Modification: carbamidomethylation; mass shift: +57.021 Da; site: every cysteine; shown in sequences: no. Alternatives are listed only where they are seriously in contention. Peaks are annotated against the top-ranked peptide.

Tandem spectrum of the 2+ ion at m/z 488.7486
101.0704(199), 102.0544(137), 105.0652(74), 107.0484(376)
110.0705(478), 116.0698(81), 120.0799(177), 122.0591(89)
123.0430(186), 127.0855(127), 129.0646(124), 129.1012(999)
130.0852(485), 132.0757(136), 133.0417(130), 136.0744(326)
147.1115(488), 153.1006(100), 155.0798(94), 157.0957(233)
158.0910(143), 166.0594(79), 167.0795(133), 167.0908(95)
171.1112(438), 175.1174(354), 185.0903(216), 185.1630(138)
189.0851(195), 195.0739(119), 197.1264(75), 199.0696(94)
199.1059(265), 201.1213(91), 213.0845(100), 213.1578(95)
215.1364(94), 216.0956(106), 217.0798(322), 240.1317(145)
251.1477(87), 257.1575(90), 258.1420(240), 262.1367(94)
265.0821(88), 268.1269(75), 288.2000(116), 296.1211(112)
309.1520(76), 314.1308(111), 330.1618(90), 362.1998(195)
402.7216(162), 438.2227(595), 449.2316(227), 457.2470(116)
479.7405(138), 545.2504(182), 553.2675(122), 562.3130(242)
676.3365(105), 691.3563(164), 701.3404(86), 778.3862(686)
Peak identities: 147.1115 [y1 +K] | 362.1998 [y3 +SQ] | 449.2316 [y4 +S] | 562.3130 [y5 +L] | 691.3563 [y6 +E] | 778.3862 [y7 +S] | 438.2227 [y8^2+ +P] | 199.1059 [b2 +TP] | 129.1012 [y1-18] | 130.0852 [y1-17] | 257.1575 [y2-18] | 268.1269 [b3-18] | 171.1112 [a2] | 258.1420 [a3] | 479.7405 [precursor-18^2+] | 296.1211 [PSE-18 internal] | 314.1308 [PSE internal] | 330.1618 [SEL internal] | 101.0704 [Q immonium] | 102.0544 [E immonium]
What it could be:
  TPSELSSQK (prob. 0.99)
Chemical formula: C40H69N11O17
Error: -4.7 ppm
Cleavages seen: 7 of 8
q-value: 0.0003
Order not fixed by the main ion series: S7-Q8

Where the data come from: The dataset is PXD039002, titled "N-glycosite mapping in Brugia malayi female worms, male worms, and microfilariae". Taxon: Brugia malayi. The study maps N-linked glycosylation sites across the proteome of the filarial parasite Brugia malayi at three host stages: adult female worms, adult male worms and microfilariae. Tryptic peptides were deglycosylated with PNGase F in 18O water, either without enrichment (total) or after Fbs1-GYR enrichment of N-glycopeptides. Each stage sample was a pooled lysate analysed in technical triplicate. Recorded for this sample: material: microfilariae; time: microfilariae; treatment: PNGase F deglycosylation in 18O water; extract: total tryptic peptides (no enrichment). Cleavage enzyme: trypsin. MS instrument: Q Exactive | fragmentation: HCD.